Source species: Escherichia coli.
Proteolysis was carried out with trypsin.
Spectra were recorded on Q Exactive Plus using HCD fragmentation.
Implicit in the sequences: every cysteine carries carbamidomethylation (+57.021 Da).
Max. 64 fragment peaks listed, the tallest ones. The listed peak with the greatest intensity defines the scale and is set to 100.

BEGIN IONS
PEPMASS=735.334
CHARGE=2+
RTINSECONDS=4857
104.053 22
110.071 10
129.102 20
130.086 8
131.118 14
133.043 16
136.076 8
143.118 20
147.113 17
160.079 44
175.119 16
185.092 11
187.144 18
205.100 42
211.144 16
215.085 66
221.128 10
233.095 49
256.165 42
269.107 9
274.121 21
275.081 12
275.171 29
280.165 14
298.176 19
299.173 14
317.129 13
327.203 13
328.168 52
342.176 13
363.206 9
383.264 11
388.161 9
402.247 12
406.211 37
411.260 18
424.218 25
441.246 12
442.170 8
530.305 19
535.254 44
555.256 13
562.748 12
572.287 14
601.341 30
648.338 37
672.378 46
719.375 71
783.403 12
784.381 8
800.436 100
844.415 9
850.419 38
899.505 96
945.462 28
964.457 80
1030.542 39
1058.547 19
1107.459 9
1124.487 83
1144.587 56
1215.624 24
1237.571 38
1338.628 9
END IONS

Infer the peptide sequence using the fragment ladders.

In neutral form, the 2+ precursor at m/z 735.334 has a mass of 1468.653 Da.

For the y series, read from the C-terminus and start from water plus a proton (19.018):
y1 147.113: +128.095 = K
y? 275.171: +128.058 = tentatively Q, or A + G, order unknown
y? 406.211: +131.040 = M
y? 535.254: +129.043 = E
y? 648.338: +113.084 = L/I
y? 719.375: +71.037 = A
y? 850.419: +131.044 = M
y? 964.457: +114.038 = N
y? 1124.487: +160.030 = C(+57.02)
y? 1237.571: +113.084 = L/I
y? 1338.628: +101.057 = T
From the final y ion to the full peptide (MH+): 131.03 = M

That gives MTLCNMALEM[128.058]K; these steps do not settle the rest. Mass does not tell L from I, so L stands for either.

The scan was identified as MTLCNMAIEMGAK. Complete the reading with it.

128.058 = GA (calculated 128.059)
Total: 1468.655 Da calculated, 1468.653 Da from the precursor.

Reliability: 0.99
Matched peaks: 104.053 [immonium M], 129.102 [y1-H2O], 130.086 [y1-NH3], 133.043 [immonium C(cam)], 147.113 [y1], 205.100 [a2], 215.085 [b2-H2O], 233.095 [b2], 274.121 [LC internal], 275.081 [CN internal], 275.171 [y3], 317.129 [NMA internal], 328.168 [b3-H2O], 388.161 [LCN internal], 406.211 [y4], 535.254 [y5], 562.748 [y10 2+], 648.338 [y6], 719.375 [y7], 850.419 [y8], 964.457 [y9], 1107.459 [y10-NH3], 1124.487 [y10], 1237.571 [y11], 1338.628 [y12]
Probably co-isolated: AALANMVQAAQNLR, charge 2, m/z 735.90; its peaks: 175.119 [y1], 256.165 [b3], 327.203 [b4], 402.247 [y3], 441.246 [b5], 530.305 [y4], 572.287 [b6], 601.341 [y5], 672.378 [y6], 800.436 [y7], 899.505 [y8], 1030.542 [y9], 1144.587 [y10], 1215.624 [y11]